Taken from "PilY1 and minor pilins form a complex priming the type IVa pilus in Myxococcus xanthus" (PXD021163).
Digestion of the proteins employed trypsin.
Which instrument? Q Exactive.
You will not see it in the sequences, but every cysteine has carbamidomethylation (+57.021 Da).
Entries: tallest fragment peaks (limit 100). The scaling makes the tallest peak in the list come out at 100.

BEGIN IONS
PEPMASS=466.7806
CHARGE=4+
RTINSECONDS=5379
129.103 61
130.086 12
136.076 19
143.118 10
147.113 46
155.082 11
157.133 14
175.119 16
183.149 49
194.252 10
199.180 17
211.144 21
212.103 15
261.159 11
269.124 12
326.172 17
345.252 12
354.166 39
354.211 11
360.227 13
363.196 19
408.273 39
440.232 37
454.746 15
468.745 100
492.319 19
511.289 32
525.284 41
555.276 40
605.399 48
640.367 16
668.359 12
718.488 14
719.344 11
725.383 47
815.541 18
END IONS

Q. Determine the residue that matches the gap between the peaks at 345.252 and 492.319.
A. The step is 147.067; phenylalanine (F) has residue mass 147.068 and matches it.

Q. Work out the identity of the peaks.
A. 147.113: y1 | 345.252: y3 | 492.319: y4 | 605.399: y5 | 718.488: y6 | 815.541: y7 | 408.273: y7^2 | 555.276: b4 | 668.359: b5 | 725.383: b6 | 363.196: b6^2 | 440.232: b8^2 | 468.745: b9^2 | 525.284: b10^2 | 129.103: y1-H2O | 130.086: y1-NH3 | 326.172: b5-NH3^2 | 640.367: a5 | 155.082: int(GP) | 183.149: int(IP-CO) | 211.144: int(IP) | 212.103: int(GPG) | 261.159: int(LF) | 269.124: int(GPGG) | 360.227: int(LFV)

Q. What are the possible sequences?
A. RNFHIGPGGIPLLFVVK
Assignment confidence: almost certain
Other candidates: none